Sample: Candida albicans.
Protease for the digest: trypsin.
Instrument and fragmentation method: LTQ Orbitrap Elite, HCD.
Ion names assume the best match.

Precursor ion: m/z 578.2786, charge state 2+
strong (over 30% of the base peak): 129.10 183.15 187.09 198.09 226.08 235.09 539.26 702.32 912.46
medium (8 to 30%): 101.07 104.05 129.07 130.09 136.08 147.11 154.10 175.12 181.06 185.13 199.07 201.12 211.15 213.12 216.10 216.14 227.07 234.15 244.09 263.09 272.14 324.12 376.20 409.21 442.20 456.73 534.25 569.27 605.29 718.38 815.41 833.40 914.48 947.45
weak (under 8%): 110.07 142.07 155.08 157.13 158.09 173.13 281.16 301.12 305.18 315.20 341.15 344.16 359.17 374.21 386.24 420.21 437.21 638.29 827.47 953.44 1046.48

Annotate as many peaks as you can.
175.12 → y1
376.20 → y3
539.26 → y4
702.32 → y5
815.41 → y6
912.46 → y7
456.73 → y7 2+
244.09 → b2
341.15 → b3
158.09 → y1-NH3
272.14 → y2-NH3
359.17 → y3-NH3
226.08 → b2-H2O
227.07 → b2-NH3
324.12 → b3-NH3
437.21 → b4-NH3
101.07 → a1
216.10 → a2
569.27 → precursor-H2O 2+
183.15 → internal PI-CO
211.15 → internal PI
374.21 → internal PIY
136.08 → imm Y

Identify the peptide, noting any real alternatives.
1. QDPIYYSNR, near certain